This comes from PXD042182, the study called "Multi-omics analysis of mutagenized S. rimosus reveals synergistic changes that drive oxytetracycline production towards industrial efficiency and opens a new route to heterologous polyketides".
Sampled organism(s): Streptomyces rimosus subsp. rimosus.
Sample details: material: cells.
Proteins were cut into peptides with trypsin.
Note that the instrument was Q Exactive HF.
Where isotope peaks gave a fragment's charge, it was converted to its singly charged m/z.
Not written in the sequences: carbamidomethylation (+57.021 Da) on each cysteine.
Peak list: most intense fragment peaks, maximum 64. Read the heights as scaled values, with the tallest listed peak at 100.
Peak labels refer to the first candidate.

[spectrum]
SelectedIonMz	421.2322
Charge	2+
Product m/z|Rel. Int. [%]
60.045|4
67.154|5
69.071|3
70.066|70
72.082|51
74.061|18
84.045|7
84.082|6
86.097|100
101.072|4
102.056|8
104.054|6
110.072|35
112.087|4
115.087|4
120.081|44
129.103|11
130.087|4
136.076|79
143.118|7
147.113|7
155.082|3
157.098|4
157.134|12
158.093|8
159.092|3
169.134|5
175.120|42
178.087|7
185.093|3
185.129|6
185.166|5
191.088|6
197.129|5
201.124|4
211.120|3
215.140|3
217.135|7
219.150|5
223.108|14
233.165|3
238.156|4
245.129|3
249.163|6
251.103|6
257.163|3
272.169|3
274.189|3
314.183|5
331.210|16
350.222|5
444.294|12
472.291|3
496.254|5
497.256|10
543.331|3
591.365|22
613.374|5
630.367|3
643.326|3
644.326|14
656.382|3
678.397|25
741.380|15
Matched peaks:
| m/z | ion |
|---|---|
| 175.120 | y1 |
| 274.189 | y2 |
| 331.210 | y3 |
| 444.294 | y4 |
| 591.365 | y5 |
| 678.397 | y6 |
| 251.103 | b2 |
| 158.093 | y1-NH3 |
| 257.163 | y2-NH3 |
| 314.183 | y3-NH3 |
| 223.108 | a2 |
| 129.103 | GV-CO internal |
| 157.098 | GV internal |
| 60.045 | immonium S |
| 72.082 | immonium V |
| 86.097 | immonium L/I |
| 112.087 | immonium R-NH3 |
| 120.081 | immonium F |
| 136.076 | immonium Y |
Sequence: YSFIGVR
Estimated probability: 99%
Could also be: nothing close
Modifications: none
Formula: C40H60N10O10
Precursor error: +0.5 ppm
Share of listed intensity explained: 57%
Cleavages seen: 6 of 6
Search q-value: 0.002
Protein match: Anthranilate synthase component 1 (trpE, A0ABY3Z9J3)
Residues: 68-74